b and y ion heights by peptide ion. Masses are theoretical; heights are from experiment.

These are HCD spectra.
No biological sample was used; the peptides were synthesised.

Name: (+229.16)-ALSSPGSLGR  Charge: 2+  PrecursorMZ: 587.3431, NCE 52
175.119|100.00 = y1
232.140|12.00 = y2
301.207|62.99 = b1
337.185|14.00 = y7^2
414.291|33.01 = b2
432.257|4.00 = y4
489.278|4.00 = y5
501.323|32.01 = b3
586.331|14.00 = y6
588.355|32.01 = b4
742.430|11.00 = b6
760.395|3.00 = y8
829.462|4.00 = b7

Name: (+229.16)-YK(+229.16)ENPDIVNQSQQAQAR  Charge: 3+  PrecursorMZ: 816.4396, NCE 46
175.119|27.00 = y1
246.156|7.00 = y2
374.215|5.00 = y3
375.749|5.00 = b2^2
393.234|14.00 = b1
440.271|15.00 = b3^2
445.252|10.00 = y4
497.292|27.00 = b4^2
545.818|6.00 = b5^2
573.310|7.00 = y5
603.332|100.00 = b6^2
659.874|7.00 = b7^2
701.369|6.00 = y6
709.408|3.00 = b8^2
750.491|4.00 = b2
766.430|2.00 = b9^2
788.401|10.00 = y7
879.534|4.00 = b3
916.460|5.00 = y8
993.577|7.00 = b4
1030.502|11.00 = y9
1129.571|5.00 = y10
1205.657|6.00 = b6
1242.655|5.00 = y11
1454.735|2.00 = y13

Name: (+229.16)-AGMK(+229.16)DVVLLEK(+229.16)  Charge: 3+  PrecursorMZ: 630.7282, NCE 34
301.207|8.00 = b1
358.229|3.00 = b2
376.276|21.00 = y1
423.767|4.00 = b4^2
481.281|100.00 = b5^2
489.269|1.00 = b3
505.318|24.00 = y2
530.815|38.99 = b6^2
580.349|56.98 = b7^2
618.402|30.00 = y3
636.891|49.00 = b8^2
693.433|22.00 = b9^2
701.458|4.00 = y8^2
731.486|25.00 = y4
757.954|13.00 = b10^2
766.978|6.00 = y9^2
795.489|12.00 = y10^2
830.555|13.00 = y5
929.623|17.00 = y6
961.554|3.00 = b5
1159.691|2.00 = b7

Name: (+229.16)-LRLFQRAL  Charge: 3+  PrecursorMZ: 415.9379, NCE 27
132.102|33.33 = y1
203.139|16.66 = y2
250.181|50.00 = b2^2
343.254|16.66 = b1
380.258|33.33 = b4^2
444.287|50.00 = b5^2
487.299|100.00 = y4
634.367|50.00 = y5
747.451|16.66 = y6

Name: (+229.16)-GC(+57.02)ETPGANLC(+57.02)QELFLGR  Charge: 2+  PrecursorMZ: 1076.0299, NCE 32
175.119|12.50 = y1
232.140|12.50 = y2
287.192|12.50 = b1
447.222|25.00 = b2
492.293|12.50 = y4
576.265|75.00 = b3
605.377|25.00 = y5
677.313|100.00 = b4
774.365|12.50 = b5
902.424|25.00 = b7
1016.467|12.50 = b8
1129.551|12.50 = b9
1474.747|37.50 = y13

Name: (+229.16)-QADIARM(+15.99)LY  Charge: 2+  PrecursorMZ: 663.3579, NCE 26
182.081|2.00 = y1
295.165|5.00 = y2
358.229|20.00 = b1
429.266|14.00 = b2
442.201|3.00 = y3
442.761|25.00 = b6^2
516.279|13.00 = b7^2
544.293|100.00 = b3
572.821|24.00 = b8^2
657.377|22.00 = b4
669.339|3.00 = y5
728.414|15.00 = b5
782.423|48.00 = y6
884.515|3.00 = b6
897.450|3.00 = y7
968.487|12.00 = y8

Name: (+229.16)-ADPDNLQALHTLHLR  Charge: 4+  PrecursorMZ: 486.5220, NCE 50
175.119|21.00 = y1
213.135|1.00 = y3^2
288.203|7.00 = y2
301.207|18.99 = b1
388.730|2.00 = y6^2
416.234|100.00 = b2
425.262|8.00 = y3
513.287|6.00 = b3
538.346|11.00 = y4
601.362|1.00 = y10^2
628.314|20.00 = b4
639.394|18.99 = y5
742.357|5.00 = b5
776.453|7.00 = y6
889.537|2.00 = y7
960.574|1.00 = y8